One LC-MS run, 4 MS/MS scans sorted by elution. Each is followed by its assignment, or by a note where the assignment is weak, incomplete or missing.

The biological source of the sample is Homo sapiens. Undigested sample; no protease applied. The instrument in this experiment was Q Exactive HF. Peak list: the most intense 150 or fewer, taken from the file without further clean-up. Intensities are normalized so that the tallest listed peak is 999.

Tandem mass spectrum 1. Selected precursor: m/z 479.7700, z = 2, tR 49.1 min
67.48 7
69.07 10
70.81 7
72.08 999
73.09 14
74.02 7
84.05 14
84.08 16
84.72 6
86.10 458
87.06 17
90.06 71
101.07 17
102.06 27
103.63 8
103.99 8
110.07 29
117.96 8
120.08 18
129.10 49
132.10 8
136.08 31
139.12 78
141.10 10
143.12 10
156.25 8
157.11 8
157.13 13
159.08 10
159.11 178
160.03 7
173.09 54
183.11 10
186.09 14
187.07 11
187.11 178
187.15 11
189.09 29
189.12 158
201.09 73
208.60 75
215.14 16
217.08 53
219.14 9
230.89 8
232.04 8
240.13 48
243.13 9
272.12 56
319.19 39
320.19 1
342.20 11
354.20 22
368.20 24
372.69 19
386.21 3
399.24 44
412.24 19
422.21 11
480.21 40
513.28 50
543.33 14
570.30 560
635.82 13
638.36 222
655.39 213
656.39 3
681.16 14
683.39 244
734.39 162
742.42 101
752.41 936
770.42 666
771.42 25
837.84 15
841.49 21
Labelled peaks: 72.08 (imm(V)); 73.09 (imm(V) iso1); 84.05 (imm(E-H2O)); 86.10 (imm(L/I)); 87.06 (imm(N)); 90.06 (y1); 102.06 (imm(E)); 159.11 (internal SV-CO); 187.11 (internal SV); 189.12 (y2); 215.14 (internal EI-CO); 243.13 (internal EI); 342.20 (b6^2+); 399.24 (b3); 513.28 (b4); 570.30 (b5); 655.39 (a6); 656.39 (a6 iso1); 683.39 (b6); 742.42 (a7); 752.41 (b7-H2O); 770.42 (b7); 771.42 (b7 iso1)
Top hit: REINGISVA [tentative, 55%]; KAGQQGLSVA [tentative, 45%]
The evidence is split between these peptides.

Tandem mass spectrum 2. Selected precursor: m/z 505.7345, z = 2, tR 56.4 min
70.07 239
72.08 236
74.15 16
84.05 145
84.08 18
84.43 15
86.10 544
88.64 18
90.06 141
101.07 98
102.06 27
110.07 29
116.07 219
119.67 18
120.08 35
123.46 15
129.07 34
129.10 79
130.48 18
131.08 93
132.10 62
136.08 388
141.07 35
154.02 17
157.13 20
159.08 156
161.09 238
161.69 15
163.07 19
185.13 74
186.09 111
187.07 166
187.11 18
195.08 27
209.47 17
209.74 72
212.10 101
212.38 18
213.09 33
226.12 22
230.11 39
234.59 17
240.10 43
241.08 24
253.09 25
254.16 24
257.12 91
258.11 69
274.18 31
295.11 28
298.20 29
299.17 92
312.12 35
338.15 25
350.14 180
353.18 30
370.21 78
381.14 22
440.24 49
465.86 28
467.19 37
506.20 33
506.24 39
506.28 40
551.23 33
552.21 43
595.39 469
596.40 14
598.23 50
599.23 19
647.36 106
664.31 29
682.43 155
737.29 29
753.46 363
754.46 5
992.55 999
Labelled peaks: 84.05 (imm(E-H2O)); 86.10 (imm(L/I)); 90.06 (y1); 101.07 (imm(Q)); 102.06 (imm(E)); 136.08 (imm(Y)); 159.08 (a2); 161.09 (y2); 187.07 (b2); 257.12 (internal AGQ); 274.18 (y3); 299.17 (internal GQL); 350.14 (b3); 370.21 (internal AGQL); 552.21 (b5); 737.29 (b7)
Top hit: GEYMAGQLAA [firm, 99%]

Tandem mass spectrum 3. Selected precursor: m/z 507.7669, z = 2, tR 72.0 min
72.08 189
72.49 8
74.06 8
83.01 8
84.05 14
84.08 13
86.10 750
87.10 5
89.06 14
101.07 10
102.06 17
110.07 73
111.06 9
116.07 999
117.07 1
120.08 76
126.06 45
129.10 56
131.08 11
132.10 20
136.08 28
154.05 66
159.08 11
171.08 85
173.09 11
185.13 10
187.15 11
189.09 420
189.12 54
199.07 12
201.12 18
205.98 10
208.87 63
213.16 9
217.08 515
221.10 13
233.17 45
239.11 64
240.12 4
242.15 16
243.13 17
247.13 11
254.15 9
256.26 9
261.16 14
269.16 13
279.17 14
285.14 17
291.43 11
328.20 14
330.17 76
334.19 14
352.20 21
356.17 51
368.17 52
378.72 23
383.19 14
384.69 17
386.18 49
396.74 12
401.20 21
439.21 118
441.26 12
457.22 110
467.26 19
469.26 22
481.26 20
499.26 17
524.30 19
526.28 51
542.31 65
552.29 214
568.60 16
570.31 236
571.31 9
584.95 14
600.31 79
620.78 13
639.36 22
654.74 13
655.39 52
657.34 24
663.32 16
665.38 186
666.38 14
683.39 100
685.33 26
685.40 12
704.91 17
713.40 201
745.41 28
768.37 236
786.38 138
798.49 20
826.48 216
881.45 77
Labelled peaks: 74.06 (imm(T)); 84.05 (imm(E-H2O)); 86.10 (imm(L/I)); 87.10 (imm(L/I) iso1); 102.06 (imm(E)); 110.07 (imm(H)); 116.07 (y1); 117.07 (y1 iso1); 120.08 (imm(F)); 185.13 (internal IA); 189.09 (a2); 199.07 (b2-H2O); 217.08 (b2); 221.10 (internal HT-H2O); 239.11 (internal HT); 240.12 (internal HT iso1); 243.13 (internal EI); 285.14 (internal FH); 330.17 (b3); 334.19 (internal HTI-H2O); 352.20 (internal HTI); 356.17 (internal AFH); 368.17 (internal FHT-H2O); 383.19 (b4-H2O); 384.69 (b7-H2O^2+); 386.18 (internal FHT); 401.20 (b4); 457.22 (internal AFHT); 467.26 (y4); 469.26 (internal IAFH); 499.26 (internal FHTI); 657.34 (a6); 685.33 (b6); 768.37 (b7-H2O); 786.38 (b7); 881.45 (b8-H2O)
Top hit: SEIAFHTIP [firm, 99%]

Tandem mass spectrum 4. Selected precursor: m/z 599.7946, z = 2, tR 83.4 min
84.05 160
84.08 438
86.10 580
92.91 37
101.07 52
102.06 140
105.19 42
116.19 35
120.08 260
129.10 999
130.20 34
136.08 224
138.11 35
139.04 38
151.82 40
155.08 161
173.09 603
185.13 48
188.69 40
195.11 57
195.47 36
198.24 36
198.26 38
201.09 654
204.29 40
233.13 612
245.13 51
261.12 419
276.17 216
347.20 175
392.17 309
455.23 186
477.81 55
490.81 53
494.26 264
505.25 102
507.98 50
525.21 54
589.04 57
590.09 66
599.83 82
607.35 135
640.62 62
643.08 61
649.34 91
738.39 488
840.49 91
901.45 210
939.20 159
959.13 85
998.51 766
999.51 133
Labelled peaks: 84.05 (imm(E-H2O)); 84.08 (imm(K-NH3)); 86.10 (imm(L/I)); 102.06 (imm(E)); 120.08 (imm(F)); 136.08 (imm(Y)); 173.09 (a2); 201.09 (b2); 233.13 (internal PY-CO); 245.13 (internal MI); 261.12 (internal PY); 276.17 (internal FK); 347.20 (y3); 392.17 (internal PYM); 494.26 (y4); 505.25 (internal PYMI); 607.35 (y5); 738.39 (y6); 901.45 (y7); 998.51 (y8); 999.51 (y8 iso1)
Top hit: AEPYMIFKEA [firm, 99%]